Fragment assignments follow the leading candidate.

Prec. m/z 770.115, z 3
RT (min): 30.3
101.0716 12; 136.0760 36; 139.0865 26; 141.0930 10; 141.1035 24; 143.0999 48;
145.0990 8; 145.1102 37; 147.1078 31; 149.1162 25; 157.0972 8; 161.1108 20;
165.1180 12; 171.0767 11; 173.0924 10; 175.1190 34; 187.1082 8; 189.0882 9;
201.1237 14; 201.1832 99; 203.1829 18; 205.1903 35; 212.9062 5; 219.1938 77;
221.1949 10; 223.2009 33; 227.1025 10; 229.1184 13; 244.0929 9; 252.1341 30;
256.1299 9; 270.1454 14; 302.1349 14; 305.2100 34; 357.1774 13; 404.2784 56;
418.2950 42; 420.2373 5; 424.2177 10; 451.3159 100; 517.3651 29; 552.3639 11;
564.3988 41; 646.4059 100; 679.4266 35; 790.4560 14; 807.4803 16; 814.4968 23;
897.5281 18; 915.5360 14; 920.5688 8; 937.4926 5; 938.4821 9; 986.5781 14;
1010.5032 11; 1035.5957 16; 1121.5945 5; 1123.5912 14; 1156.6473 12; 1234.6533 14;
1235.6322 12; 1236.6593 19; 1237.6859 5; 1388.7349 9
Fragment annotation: 451.3159 = y1+ +K[iTRAQ8plex]; 564.3988 = y2+ +I; 679.4266 = y3+ +D; 807.4803 = y4+ +Q; 920.5688 = y5+ +L; 1035.5957 = y6+ +D; 404.2784 = b1+ +[iTRAQ8plex]-V; 517.3651 = b2+ +I; 646.4059 = b3+ +E; 814.4968 = b5+ +PA; 915.5360 = b6+ +T; 986.5781 = b7+ +A; 790.4560 = y4-NH3+; 897.5281 = b6-H2O+; 1156.6473 = b9-H2O+; 252.1341 = internal PAT-H2O; 270.1454 = internal PAT; 302.1349 = internal SVD; 357.1774 = internal DLQ; 101.0716 = imm. Q; 305.2100 = tag ion
Best candidate: [iTRAQ8plex]-VIEPATATSVDLQDIK[iTRAQ8plex]
Estimated probability: 99%
Other possibilities: -
Mods: an iTRAQ 8-plex tag on the N-terminus and an iTRAQ 8-plex tag on K16
Chemical formula: C88[13C]14H174N24[15N]2O33
Monoisotopic mass: 2307.3147 Da
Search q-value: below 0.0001
Order taken from the database: P4-A5, T8-V10

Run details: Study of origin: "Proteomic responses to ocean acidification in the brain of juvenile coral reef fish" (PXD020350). This one is from Acanthochromis polyacanthus. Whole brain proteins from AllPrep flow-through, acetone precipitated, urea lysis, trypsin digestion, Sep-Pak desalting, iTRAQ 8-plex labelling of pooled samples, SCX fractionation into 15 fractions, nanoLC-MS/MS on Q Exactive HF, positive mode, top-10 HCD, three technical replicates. Sample details: material: whole brain; time: juvenile, 5 weeks old; extract: protein, tryptic peptides, SCX fractionated; mixed channels: control and elevated CO2 (short-term, long-term, inter-generational) for sensitive and tolerant parental phenotypes. Protein digestion was performed with trypsin. Source instrument: Q Exactive HF.